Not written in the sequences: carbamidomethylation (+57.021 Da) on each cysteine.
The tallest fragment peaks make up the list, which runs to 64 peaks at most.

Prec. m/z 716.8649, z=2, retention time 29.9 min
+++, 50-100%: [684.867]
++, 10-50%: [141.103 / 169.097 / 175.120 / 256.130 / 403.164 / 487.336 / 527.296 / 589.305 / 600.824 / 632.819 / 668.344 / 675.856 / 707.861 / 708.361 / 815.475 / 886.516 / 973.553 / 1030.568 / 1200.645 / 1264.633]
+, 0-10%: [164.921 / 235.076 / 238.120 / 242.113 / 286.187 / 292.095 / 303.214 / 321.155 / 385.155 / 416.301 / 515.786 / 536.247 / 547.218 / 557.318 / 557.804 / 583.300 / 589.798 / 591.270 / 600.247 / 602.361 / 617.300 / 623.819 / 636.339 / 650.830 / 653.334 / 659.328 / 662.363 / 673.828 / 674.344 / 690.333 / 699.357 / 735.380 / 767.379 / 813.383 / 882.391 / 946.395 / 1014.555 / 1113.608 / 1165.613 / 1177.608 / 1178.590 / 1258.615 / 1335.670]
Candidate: PASM(ox)GSAVNDALKR
Match confidence: 99%
Elemental formula: C58H101N19O21S
Theoretical neutral mass: 1431.7140 Da
Mass error: +0.9 ppm
Share of listed intensity explained: 85%
Cleavages seen: 12 of 13
Organism: Homo sapiens
Observed mass: 1431.715 Da
Stretches of unproven order: V8-N9
Annotation:
141.103,a2
169.097,b2
175.120,y1
235.076,int SM(ox)
238.120,b3-H2O
256.130,b3
286.187,y2-NH3
292.095,int SM(ox)G
303.214,y2
385.155,b4-H2O
403.164,b4
416.301,y3
487.336,y4
515.786,y10++
547.218,b6
589.305,y11++
600.247,b7-H2O
600.824,y12-CH4SO++
602.361,y5
623.819,y12-H2O++
632.819,y12++
636.339,y13-CH4SO++
659.328,y13-H2O++
668.344,y13++
684.867,precursor-CH4SO++
707.861,precursor-H2O++
708.361,precursor-NH3++
815.475,y7
882.391,b10-CH4SO
886.516,y8
946.395,b10
973.553,y9
1030.568,y10
1113.608,y11-CH4SO
1177.608,y11
1258.615,b13
1264.633,y12
1335.670,y13

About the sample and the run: The sample is from Homo sapiens. Fragmentation type: HCD.